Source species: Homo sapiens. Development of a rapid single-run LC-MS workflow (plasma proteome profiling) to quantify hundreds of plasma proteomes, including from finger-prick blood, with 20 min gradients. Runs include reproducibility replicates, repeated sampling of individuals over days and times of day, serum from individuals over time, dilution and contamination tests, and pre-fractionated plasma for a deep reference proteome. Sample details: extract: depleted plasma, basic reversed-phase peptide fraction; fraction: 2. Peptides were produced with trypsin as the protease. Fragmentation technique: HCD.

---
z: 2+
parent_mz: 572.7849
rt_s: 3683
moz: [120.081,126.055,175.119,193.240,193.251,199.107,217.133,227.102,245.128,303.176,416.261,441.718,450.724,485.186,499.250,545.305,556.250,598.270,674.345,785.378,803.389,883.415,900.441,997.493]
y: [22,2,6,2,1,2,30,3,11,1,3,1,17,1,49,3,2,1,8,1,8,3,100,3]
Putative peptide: FPPEEELQR
Chance of being right: 99%
Modified residues: none | Error: -0.7 ppm | Bond coverage: 8 of 8 | Protein: Carboxypeptidase N catalytic chain (CPN1, P15169) | Organism: Homo sapiens | Residues the ladder does not order: none
Peak annotations: 175.119 -> y1 +R | 303.176 -> y2 +Q | 416.261 -> y3 +L | 545.305 -> y4 +E | 674.345 -> y5 +E | 803.389 -> y6 +E | 900.441 -> y7 +P | 450.724 -> y7^2 | 997.493 -> y8 +P | 499.250 -> y8^2 | 245.128 -> b2 +FP | 785.378 -> y6-18 | 883.415 -> y7-17 | 441.718 -> y7-18^2 | 217.133 -> a2 | 199.107 -> int. PE-28 | 227.102 -> int. PE | 485.186 -> int. PEEE | 598.270 -> int. PEEEL | 120.081 -> immonium F